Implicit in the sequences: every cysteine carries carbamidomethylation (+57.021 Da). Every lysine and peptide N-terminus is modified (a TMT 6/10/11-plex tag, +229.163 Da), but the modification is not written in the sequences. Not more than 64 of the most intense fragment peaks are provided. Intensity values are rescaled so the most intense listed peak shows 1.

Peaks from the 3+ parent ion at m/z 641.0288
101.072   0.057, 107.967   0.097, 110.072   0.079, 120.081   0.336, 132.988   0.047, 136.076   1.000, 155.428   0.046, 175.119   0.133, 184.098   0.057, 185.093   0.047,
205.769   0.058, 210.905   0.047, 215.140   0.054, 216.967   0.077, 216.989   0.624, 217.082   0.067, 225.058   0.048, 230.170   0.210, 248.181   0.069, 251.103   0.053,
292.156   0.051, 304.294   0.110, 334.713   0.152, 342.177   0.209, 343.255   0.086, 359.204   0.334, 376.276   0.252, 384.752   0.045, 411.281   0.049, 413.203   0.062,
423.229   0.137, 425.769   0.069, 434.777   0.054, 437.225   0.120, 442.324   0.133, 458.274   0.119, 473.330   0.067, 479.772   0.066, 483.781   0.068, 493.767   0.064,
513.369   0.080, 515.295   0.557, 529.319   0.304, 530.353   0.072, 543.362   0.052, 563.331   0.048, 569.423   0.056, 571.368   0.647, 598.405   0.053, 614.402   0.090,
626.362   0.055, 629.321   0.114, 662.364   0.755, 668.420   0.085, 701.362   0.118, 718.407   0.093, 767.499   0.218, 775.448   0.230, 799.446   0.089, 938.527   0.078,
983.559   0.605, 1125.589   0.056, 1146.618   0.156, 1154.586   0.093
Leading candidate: LVEPVTDYLFGVPSR (confident, 99%)
Precursor error: +4.5 ppm; Cleavages seen: 12 of 14; Precursor neutral mass: 1920.065 Da; Residues whose order the peaks leave open: T6-D7, P13-S14
Fragment matches:
101.072   0.057 ?, 107.967   0.097 ?, 110.072   0.079 ?, 120.081   0.336 immonium F, 132.988   0.047 ?, 136.076   1.000 immonium Y, 155.428   0.046 ?, 175.119   0.133 y1, 184.098   0.057 ?, 185.093   0.047 int PS,
205.769   0.058 ?, 210.905   0.047 ?, 215.140   0.054 ?, 216.967   0.077 ?, 216.989   0.624 ?, 217.082   0.067 int TD, 225.058   0.048 ?, 230.170   0.210 tag ion, 248.181   0.069 ?, 251.103   0.053 ?,
292.156   0.051 ?, 304.294   0.110 ?, 334.713   0.152 ?, 342.177   0.209 y3-NH3, 343.255   0.086 b1, 359.204   0.334 y3, 376.276   0.252 ?, 384.752   0.045 ?, 411.281   0.049 ?, 413.203   0.062 int PVTD,
423.229   0.137 ?, 425.769   0.069 ?, 434.777   0.054 ?, 437.225   0.120 ?, 442.324   0.133 b2, 458.274   0.119 y4, 473.330   0.067 ?, 479.772   0.066 ?, 483.781   0.068 ?, 493.767   0.064 ?,
513.369   0.080 ?, 515.295   0.557 y5, 529.319   0.304 ?, 530.353   0.072 ?, 543.362   0.052 ?, 563.331   0.048 ?, 569.423   0.056 ?, 571.368   0.647 b3, 598.405   0.053 ?, 614.402   0.090 ?,
626.362   0.055 ?, 629.321   0.114 ?, 662.364   0.755 y6, 668.420   0.085 b4, 701.362   0.118 ?, 718.407   0.093 ?, 767.499   0.218 ?, 775.448   0.230 y7, 799.446   0.089 ?, 938.527   0.078 ?,
983.559   0.605 b7, 1125.589   0.056 ?, 1146.618   0.156 b8, 1154.586   0.093 y10

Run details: The material is from Rattus norvegicus. Conditions of this sample: material: adenohypophysis; multiplexed conditions: negative control and GnRH (gonadorelin) treated. Digestion enzyme: trypsin. Peptides were fragmented with HCD and the spectra were recorded on Q Exactive HF.